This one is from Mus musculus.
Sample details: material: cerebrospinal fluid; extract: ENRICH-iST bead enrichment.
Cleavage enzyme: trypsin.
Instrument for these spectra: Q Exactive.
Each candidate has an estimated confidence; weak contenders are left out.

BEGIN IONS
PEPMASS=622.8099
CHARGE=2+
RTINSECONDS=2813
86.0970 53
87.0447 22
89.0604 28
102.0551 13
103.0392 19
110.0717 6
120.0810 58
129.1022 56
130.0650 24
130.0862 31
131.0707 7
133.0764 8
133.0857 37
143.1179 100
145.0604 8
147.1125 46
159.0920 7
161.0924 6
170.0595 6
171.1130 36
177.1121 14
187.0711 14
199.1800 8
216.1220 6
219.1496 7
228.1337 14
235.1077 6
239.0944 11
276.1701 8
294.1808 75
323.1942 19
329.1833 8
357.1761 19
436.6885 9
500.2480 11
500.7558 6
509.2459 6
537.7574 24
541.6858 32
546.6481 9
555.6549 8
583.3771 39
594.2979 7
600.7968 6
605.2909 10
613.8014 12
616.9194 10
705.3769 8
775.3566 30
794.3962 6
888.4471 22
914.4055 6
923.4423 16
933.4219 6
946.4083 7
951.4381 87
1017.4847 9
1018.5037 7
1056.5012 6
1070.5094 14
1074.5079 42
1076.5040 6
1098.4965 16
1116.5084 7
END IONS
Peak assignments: 86.10 -> Imm-L/I, 102.06 -> Imm-E, 120.08 -> Imm-F, 129.10 -> y1-H2O, 130.09 -> y1-NH3, 143.12 -> a2, 147.11 -> y1, 171.11 -> b2, 187.07 -> int. GE, 228.13 -> b3, 276.17 -> y2-H2O, 294.18 -> y2, 329.18 -> a4, 357.18 -> b4, 509.25 -> y9++, 537.76 -> y10++, 594.30 -> y11++, 613.80 -> precursor-H2O++, 775.36 -> y7, 888.45 -> y8, 923.44 -> a10, 933.42 -> b10-H2O, 951.44 -> b10, 1017.48 -> y9, 1056.50 -> y10-H2O, 1070.51 -> a11, 1074.51 -> y10, 1098.50 -> b11
Candidates, best first:
* GLGEISAATEFK plus a sodium ion in place of a proton (+21.982 Da), site not determined | strong, 90%